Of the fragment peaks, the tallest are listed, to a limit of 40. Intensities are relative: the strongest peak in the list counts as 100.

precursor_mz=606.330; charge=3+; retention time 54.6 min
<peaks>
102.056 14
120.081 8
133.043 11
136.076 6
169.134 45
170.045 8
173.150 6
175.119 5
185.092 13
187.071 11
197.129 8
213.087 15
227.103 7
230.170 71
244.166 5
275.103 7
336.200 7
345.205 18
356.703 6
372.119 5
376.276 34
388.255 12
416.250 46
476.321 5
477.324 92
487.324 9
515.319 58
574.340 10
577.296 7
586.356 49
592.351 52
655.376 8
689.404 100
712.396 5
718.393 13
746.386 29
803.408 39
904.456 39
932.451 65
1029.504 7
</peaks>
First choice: (tmt)-WVAC(cam)GEPVPDTK(tmt)
Estimated confidence: confident, 99%
Competing matches: none
Mods: a TMT 6/10/11-plex tag on the N-terminus, carbamidomethylation on C4 and a TMT 6/10/11-plex tag on K12; Molecular formula: C76[13C]8H131N17[15N]2O23S; Share of listed intensity explained: 92%; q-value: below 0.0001; Taxon: Mus musculus; Observed mass: 1815.968 Da; Stretches of unproven order: none
Labelled peaks: imm E 102.056, imm C(cam) 133.043, PV-CO internal 169.134, PD-CO internal 185.092, GE internal 187.071, PV internal 197.129, PD internal 213.087, EP internal 227.103, tag ion 230.170, y4-H2O++ 336.200, y4++ 345.205, y1 376.276, a1 388.255, b1 416.250, y2 477.324, a2 487.324, b2 515.319, y3-H2O 574.340, b3 586.356, y3 592.351, y4 689.404, a4 718.393, b4 746.386, b5 803.408, a6 904.456, b6 932.451, b7 1029.504

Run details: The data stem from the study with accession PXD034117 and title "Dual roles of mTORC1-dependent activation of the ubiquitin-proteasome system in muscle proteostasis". In terms of species, the sample is from Mus musculus. Conditions of this sample: material: skeletal muscle. The protein sample was treated with trypsin for digestion. MS instrument: Q Exactive HF.